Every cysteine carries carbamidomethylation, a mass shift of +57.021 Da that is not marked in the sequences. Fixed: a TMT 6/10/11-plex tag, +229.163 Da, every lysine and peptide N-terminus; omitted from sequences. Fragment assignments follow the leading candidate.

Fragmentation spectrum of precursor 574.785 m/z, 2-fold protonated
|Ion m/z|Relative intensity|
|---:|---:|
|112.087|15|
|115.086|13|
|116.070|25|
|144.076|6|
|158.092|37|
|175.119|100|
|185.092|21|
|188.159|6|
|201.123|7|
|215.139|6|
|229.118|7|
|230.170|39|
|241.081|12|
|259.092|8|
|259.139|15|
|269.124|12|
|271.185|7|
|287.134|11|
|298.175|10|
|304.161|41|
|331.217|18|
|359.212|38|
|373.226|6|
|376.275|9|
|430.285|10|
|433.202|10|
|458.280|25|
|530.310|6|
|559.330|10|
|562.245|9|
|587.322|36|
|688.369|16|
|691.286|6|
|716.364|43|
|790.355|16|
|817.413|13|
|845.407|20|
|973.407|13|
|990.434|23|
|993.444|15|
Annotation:
- 175.12: y1 +R
- 304.16: y2 +E
- 433.20: y3 +E
- 562.25: y4 +E
- 691.29: y5 +E
- 790.36: y6 +V
- 359.21: b1 +E
- 458.28: b2 +V
- 587.32: b3 +E
- 716.36: b4 +E
- 845.41: b5 +E
- 158.09: y1-NH3
- 287.13: y2-NH3
- 331.22: a1
- 430.29: a2
- 559.33: a3
- 688.37: a4
- 817.41: a5
- 201.12: int. VE-CO
- 229.12: int. VE
- 241.08: int. EE-H2O
- 259.09: int. EE
- 112.09: Imm-R-NH3
- 230.17: tag ion
Proposed sequence: EVEEEER
ID confidence: 99%
Modifications: only the fixed ones
Formula: C44[13C]4H78N11[15N]O20
Backbone bonds with an ion: 6 of 6
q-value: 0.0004
Order not shown by the fragments: none

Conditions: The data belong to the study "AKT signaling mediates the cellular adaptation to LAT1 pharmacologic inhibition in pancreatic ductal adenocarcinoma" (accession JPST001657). Species sampled: Homo sapiens. Recorded for this sample: strain: MIA PaCa-2; material: cells. Digestion of the proteins employed trypsin. Acquisition instrument: Q Exactive.